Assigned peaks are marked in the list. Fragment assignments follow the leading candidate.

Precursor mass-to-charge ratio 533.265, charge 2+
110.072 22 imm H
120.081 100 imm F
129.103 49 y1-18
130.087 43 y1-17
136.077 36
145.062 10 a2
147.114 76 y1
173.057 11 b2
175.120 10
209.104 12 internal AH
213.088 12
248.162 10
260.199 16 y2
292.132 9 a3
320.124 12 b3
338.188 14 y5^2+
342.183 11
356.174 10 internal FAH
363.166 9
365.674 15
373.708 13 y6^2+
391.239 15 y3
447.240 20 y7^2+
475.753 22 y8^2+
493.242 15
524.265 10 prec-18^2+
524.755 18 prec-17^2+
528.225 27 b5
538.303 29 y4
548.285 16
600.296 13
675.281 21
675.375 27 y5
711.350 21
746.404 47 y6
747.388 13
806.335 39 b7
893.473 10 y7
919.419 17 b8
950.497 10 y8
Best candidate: N[Deamidated]GFAHFMLK [almost certain, 99%]
Elemental formula: C50H72N12O12S
Explained intensity: 77%
Bonds covered: 8 of 8

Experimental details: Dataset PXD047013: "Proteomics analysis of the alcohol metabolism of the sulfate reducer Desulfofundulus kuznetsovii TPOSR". The origin of the sample is Desulfofundulus sp. TPOSR. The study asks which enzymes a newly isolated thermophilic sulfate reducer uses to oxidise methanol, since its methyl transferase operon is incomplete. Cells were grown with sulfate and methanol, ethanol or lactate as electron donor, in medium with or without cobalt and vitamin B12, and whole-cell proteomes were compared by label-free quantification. Recorded for this sample: strain: TPOSR (DSM 110707); genome: GCF_011393055.1; material: cells; treatment: lactate (20 mM) as electron donor; time: mid-exponential phase. Digestion protease: trypsin. Setup: Orbitrap Exploris 480, HCD.